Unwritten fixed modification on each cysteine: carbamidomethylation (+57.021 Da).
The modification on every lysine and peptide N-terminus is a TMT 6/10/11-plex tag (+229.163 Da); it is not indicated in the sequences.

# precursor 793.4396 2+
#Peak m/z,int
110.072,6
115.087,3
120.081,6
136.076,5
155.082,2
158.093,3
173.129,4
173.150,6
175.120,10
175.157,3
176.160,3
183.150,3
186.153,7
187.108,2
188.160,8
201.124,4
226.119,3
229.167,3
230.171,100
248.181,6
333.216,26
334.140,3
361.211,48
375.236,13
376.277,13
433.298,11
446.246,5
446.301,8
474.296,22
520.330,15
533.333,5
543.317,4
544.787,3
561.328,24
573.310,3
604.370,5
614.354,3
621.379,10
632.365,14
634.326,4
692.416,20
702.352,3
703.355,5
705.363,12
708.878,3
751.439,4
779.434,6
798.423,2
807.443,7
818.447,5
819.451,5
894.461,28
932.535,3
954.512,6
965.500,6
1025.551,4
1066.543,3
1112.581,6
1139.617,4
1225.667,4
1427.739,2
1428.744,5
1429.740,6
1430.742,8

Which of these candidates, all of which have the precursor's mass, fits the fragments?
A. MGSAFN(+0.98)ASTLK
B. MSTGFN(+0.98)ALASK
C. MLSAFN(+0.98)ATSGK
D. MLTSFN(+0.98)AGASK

C - MLSAFN(+0.98)ATSGK.

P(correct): 99%
Marked peaks: 230.171 = cleaved tag; 361.211 = b1; 894.461 = b6; 333.216 = a1; 561.328 = b3; 474.296 = b2; 692.416 = y5; 520.330 = y3; 632.365 = b4; 376.277 = y1; 433.298 = y2; 621.379 = y4; 446.301 = a2; 807.443 = y6; 120.081 = Imm-F; 965.500 = b7; 954.512 = y7; 779.434 = b5; 1112.581 = y9; 604.370 = a4; 533.333 = a3; 543.317 = b3-H2O; 201.124 = internal-LS; 1225.667 = y10; 751.439 = a5; 173.129 = internal-LS-CO; 1025.551 = y8; 614.354 = b4-H2O; 1066.543 = b8; 334.140 = internal-AFN(+0.98)